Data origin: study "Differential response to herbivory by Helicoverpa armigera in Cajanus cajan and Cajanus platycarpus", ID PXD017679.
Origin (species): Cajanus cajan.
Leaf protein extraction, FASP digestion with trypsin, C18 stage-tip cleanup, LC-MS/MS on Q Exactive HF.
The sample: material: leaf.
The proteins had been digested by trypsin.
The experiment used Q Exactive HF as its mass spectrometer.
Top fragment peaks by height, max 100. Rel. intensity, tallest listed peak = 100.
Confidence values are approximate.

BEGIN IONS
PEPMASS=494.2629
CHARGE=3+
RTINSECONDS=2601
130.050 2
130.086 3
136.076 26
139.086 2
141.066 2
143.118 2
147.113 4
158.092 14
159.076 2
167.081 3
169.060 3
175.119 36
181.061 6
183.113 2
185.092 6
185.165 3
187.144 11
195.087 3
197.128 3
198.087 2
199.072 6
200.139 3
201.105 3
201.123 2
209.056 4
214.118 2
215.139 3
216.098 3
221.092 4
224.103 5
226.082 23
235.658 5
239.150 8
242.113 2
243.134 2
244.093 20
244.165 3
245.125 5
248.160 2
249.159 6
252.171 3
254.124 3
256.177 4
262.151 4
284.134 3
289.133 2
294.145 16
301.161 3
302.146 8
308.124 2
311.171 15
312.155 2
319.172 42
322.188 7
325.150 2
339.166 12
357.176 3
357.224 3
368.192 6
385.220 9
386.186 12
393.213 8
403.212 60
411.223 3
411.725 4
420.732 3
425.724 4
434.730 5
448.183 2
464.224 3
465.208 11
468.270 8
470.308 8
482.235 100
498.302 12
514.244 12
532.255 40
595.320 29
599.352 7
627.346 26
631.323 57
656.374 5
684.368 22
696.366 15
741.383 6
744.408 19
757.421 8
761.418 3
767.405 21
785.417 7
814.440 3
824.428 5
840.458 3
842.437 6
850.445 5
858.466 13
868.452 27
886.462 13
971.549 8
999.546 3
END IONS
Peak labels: 175.119 (y(1)), 262.151 (y(2)), 319.172 (y(3)), 482.235 (y(4)), 595.320 (y(5)), 696.366 (y(6)), 256.177 (b(2)), 385.220 (b(3)), 498.302 (b(4)), 627.346 (b(5)), 684.368 (b(6)), 785.417 (b(7)), 393.213 (b(7)^2), 886.462 (b(8)), 999.546 (b(9)), 158.092 (y(1)-NH3), 245.125 (y(2)-NH3), 301.161 (y(3)-H2O), 302.146 (y(3)-NH3), 464.224 (y(4)-H2O), 465.208 (y(4)-NH3), 239.150 (b(2)-NH3), 368.192 (b(3)-NH3), 767.405 (b(7)-H2O), 868.452 (b(8)-H2O), 434.730 (b(8)-H2O^2), 357.224 (a(3)), 470.308 (a(4)), 599.352 (a(5)), 656.374 (a(6)), 757.421 (a(7)), 858.466 (a(8)), 971.549 (a(9)), 141.066 (int GT-H2O), 159.076 (int GT), 187.144 (int TL-CO), 197.128 (int TL-H2O), 215.139 (int TL), 221.092 (int YG), 243.134 (int EI), 308.124 (int YGS), 136.076 (Imm-Y)
Best hit: VREIEGTTLYGSR (confidence 99%)
Mass error: -0.9 ppm
Bond coverage: 11 of 12
Residues the ladder does not order: V1-R2